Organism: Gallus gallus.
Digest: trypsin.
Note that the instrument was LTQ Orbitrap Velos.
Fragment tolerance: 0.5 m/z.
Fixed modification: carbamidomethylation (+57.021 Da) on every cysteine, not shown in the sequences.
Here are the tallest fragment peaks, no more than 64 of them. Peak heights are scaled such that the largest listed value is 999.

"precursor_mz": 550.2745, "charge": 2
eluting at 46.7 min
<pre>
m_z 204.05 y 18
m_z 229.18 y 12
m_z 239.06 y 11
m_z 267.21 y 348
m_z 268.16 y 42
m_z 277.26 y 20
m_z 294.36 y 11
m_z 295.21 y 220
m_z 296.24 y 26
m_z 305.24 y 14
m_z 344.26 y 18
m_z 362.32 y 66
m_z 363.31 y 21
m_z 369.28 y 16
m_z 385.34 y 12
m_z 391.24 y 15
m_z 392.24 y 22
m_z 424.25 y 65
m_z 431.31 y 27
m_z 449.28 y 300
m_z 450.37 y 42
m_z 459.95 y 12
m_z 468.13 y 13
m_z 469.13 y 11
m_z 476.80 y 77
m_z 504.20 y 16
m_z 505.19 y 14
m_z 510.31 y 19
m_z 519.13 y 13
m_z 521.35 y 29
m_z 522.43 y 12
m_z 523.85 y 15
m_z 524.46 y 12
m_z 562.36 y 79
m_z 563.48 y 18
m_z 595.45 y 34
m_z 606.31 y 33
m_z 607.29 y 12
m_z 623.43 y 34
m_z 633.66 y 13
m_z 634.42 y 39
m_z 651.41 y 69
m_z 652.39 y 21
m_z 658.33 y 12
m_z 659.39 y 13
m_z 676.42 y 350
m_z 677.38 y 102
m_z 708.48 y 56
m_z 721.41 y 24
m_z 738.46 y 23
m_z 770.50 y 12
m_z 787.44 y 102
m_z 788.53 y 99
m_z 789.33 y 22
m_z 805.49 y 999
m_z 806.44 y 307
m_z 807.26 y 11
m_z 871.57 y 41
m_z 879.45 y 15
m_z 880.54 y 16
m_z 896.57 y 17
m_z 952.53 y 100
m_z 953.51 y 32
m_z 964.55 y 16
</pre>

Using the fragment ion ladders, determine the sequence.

The precursor ion (m/z 550.2745, charge 2+) has a neutral mass of 1098.534 Da.

y series, C-terminal end first, starting from the mass of water plus a proton (19.018):
y ion 362.32: +343.30 = a stretch that the mass alone does not identify
y ion 449.28: +86.96 = S
y ion 562.36: +113.08 = L/I
y ion 676.42: +114.06 = N
y ion 805.49: +129.07 = E
y ion 952.53: +147.04 = F
The gap from the last y ion to the whole peptide (MH+) is 147.01, which corresponds to F

The b ions, taken from the N-terminus, build up from a proton (1.007):
b2 295.21: +294.20 = possibly F + F, or F + M(+15.99), or M + Y, or M(+15.99) + M(+15.99)
b3 424.25: +129.04 = E
b5 651.41: +227.16 = possibly A + R, or K/Q + V, or L/I + N
b6 738.46: +87.05 = S
b ion 953.51: +215.05 = possibly K/Q + S, or N + T
Gap between the last b ion and the whole peptide (MH+, less water): 128.02 = K/Q

These steps get as far as FFENLS[215.05](K/Q), leaving the gaps open. Read L as L or I.

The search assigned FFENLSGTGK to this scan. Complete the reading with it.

215.05 Da is GTG, whose residues add up to 215.091.
Peptide mass: 1098.535 Da (calculated).

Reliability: 0.99
Ion assignments: 267.21 (a2), 277.26 (b2-H2O), 295.21 (b2), 362.32 (y4), 363.31 (y4 M+1), 424.25 (b3), 431.31 (y5-H2O), 449.28 (y5), 450.37 (y5 M+1), 476.80 (y9^2), 521.35 (b4-NH3), 522.43 (b4-NH3 M+1), 562.36 (y6), 563.48 (y6 M+1), 623.43 (a5), 634.42 (b5-NH3), 651.41 (b5), 652.39 (b5 M+1), 676.42 (y7), 677.38 (y7 M+1), 721.41 (b6-NH3), 738.46 (b6), 787.44 (y8-H2O), 805.49 (y8), 806.44 (y8 M+1), 952.53 (y9), 953.51 (b9)